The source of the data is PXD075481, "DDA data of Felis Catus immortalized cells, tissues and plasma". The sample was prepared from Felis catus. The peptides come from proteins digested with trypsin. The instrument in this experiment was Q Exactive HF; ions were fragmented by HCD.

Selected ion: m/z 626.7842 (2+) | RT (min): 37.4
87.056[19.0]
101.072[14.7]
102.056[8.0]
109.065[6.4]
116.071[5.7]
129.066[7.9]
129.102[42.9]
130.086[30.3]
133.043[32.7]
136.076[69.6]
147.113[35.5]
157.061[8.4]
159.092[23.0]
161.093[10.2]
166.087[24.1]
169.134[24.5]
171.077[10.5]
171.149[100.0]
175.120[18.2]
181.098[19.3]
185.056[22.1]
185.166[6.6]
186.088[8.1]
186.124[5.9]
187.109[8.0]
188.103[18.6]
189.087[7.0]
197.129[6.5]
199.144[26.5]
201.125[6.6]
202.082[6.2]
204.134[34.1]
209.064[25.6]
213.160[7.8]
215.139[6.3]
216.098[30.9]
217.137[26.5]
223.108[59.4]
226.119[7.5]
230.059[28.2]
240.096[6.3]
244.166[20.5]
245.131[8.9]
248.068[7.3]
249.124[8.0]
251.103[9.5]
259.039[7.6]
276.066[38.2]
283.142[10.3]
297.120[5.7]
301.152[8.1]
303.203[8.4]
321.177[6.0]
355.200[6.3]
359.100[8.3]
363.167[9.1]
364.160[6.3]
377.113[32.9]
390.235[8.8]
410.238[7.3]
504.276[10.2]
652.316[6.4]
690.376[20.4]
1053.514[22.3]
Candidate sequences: {"C[Carbamidomethyl]DTWSVNSVGK": "high, 99%"}
Formula: C52H81N15O19S; Mass error: -1.2 ppm; Cleavages seen: 8 of 10; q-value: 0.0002; Protein's organism: Felis catus; Observed mass: 1251.554 Da; Order taken from the database: C1-D2, S5-V6
Fragment annotation: 87.056 = imm(N), 129.102 = y1-H2O, 130.086 = y1-NH3, 133.043 = a1, 147.113 = y1, 159.092 = imm(W), 186.124 = y2-H2O, 187.109 = y2-NH3, 204.134 = y2, 248.068 = a2, 276.066 = b2, 283.142 = internal-SVN-H2O, 301.152 = internal-SVN, 303.203 = y3, 359.100 = b3-H2O, 377.113 = b3, 390.235 = y4, 504.276 = y5, 690.376 = y7